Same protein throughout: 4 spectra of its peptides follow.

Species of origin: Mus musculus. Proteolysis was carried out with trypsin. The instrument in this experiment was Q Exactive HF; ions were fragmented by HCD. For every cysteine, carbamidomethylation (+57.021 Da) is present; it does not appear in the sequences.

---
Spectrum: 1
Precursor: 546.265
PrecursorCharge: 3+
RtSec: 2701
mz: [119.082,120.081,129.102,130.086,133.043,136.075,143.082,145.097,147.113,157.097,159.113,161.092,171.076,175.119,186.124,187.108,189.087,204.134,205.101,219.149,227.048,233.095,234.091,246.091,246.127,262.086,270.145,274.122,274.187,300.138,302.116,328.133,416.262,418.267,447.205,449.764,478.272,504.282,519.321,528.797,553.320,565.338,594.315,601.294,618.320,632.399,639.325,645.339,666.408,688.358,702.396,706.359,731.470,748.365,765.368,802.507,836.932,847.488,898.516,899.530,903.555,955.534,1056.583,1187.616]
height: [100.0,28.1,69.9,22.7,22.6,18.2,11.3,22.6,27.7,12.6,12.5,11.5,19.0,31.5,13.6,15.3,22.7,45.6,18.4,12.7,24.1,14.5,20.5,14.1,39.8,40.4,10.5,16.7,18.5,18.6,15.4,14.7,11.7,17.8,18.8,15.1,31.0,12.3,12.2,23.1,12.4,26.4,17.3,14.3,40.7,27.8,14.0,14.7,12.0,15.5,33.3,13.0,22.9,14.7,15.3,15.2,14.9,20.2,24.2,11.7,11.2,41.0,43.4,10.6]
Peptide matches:
1. TCSTMTGPVHFTIGK - 0.99
Fragment assignments:
imm F 120.081
y1-H2O+ 129.102
y1-NH3+ 130.086
imm C(cam) 133.043
y1+ 147.113
y3++ 159.113
y2-H2O+ 186.124
y2-NH3+ 187.108
y2+ 204.134
a2+ 234.091
b2+ 262.086
y4+ 418.267
y8++ 449.764
y9++ 478.272
y10++ 528.797
y5+ 565.338
y11++ 594.315
y13++ 688.358
y6+ 702.396
y8+ 898.516
y9+ 955.534
y10+ 1056.583
y11+ 1187.616
Probable second peptide in the scan: VSTAVLSITAK/2 at m/z 545.33, with y6+ 632.399, y7+ 731.470, y8+ 802.507, y9+ 903.555

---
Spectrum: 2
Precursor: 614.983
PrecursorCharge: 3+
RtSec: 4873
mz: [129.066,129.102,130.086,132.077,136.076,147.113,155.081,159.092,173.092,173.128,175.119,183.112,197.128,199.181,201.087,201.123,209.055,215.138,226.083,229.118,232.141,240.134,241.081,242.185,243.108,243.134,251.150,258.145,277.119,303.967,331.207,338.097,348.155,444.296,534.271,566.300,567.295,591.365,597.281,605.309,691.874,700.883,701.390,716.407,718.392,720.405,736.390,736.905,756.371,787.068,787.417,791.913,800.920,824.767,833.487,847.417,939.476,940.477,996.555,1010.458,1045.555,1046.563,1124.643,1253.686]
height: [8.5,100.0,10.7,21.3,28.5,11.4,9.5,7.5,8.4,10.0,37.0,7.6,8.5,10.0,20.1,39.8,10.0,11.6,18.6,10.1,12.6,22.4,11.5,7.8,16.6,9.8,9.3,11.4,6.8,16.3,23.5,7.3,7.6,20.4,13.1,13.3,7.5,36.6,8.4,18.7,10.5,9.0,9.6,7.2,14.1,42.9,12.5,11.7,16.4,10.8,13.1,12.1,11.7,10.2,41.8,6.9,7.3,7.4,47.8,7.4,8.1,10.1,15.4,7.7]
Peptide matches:
1. NQEAFEKYLEFLVGR - 0.99
Fragment assignments:
imm Y 136.076
int(EA-CO) 173.092
y1+ 175.119
int(EA) 201.087
int(LE-CO) 215.138
b2-NH3+ 226.083
y2+ 232.141
int(EK-H2O) 240.134
b2+ 243.108
int(LE) 243.134
int(EK) 258.145
int(FE) 277.119
y3+ 331.207
int(EAF) 348.155
y4+ 444.296
y5+ 591.365
y11-H2O++ 691.874
y11++ 700.883
y11++ 13C 701.390
y6+ 720.405
y12++ 736.390
y13-H2O++ 791.913
y13++ 800.920
y7+ 833.487
y8+ 996.555
b8+ 1010.458
y9+ 1124.643
y10+ 1253.686

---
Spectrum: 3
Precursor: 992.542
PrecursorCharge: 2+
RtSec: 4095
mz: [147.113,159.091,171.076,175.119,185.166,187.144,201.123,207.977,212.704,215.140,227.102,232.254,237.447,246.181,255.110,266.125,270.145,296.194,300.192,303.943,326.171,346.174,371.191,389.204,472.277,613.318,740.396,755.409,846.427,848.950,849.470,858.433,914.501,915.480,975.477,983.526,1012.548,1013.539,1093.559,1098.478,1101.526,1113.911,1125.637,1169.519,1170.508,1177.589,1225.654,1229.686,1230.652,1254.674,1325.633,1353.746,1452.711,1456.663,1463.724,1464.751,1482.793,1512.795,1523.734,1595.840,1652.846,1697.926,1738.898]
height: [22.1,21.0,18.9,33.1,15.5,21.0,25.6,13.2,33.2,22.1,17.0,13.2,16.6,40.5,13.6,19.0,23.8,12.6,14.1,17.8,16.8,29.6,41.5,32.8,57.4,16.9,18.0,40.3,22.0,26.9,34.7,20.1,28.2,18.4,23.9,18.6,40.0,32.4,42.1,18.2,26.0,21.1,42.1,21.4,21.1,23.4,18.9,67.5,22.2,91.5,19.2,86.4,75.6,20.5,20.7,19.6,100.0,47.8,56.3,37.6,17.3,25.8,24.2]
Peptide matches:
1. TSVTLEVELTRPWPEVK - 0.99
Fragment assignments:
y1+ 147.113
imm W 159.091
b2-H2O+ 171.076
int(TL-CO) 187.144
int(VT) 201.123
int(TL) 215.140
int(PE) 227.102
y2+ 246.181
b3-H2O+ 270.145
int(PEV) 326.171
b4-H2O+ 371.191
b4+ 389.204
y4+ 472.277
b6-H2O+ 613.318
y6+ 755.409
y14++ 848.950
prec-H2O++ 983.526
y8+ 1012.548
y9+ 1125.637
b11+ 1229.686
y10+ 1254.674
y11+ 1353.746
y12+ 1482.793
b13+ 1512.795
b15+ 1738.898

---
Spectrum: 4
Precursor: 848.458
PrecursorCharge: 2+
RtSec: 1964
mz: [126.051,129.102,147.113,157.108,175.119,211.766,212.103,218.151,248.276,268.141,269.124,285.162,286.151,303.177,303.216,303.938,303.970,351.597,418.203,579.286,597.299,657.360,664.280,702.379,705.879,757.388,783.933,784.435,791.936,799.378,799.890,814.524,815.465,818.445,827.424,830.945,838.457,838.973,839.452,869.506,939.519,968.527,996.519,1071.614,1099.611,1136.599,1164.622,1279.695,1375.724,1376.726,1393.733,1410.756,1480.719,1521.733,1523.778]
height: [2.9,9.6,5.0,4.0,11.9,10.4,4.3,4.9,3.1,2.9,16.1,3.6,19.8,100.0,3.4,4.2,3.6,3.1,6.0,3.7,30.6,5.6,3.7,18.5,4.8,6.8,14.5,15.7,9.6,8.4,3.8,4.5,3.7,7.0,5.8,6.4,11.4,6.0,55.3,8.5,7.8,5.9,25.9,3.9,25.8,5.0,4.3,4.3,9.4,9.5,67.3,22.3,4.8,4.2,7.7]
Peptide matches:
1. ERPVDITKPLEDQR - 0.99
Fragment assignments:
y1-H2O+ 157.108
y1+ 175.119
b2-H2O+ 268.141
b2-NH3+ 269.124
b2+ 286.151
y2+ 303.177
y3+ 418.203
b5-H2O+ 579.286
b5+ 597.299
y11++ 657.360
y12++ 705.879
y6+ 757.388
y13++ 783.933
y13++ 13C 784.435
prec-H2O++ 839.452
b8+ 939.519
y8-H2O+ 968.527
y9+ 1099.611
b12-H2O+ 1375.724
b12-H2O+ 13C 1376.726
b12+ 1393.733
y12+ 1410.756

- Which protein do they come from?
  Obscurin (Obscn, A2AAJ9).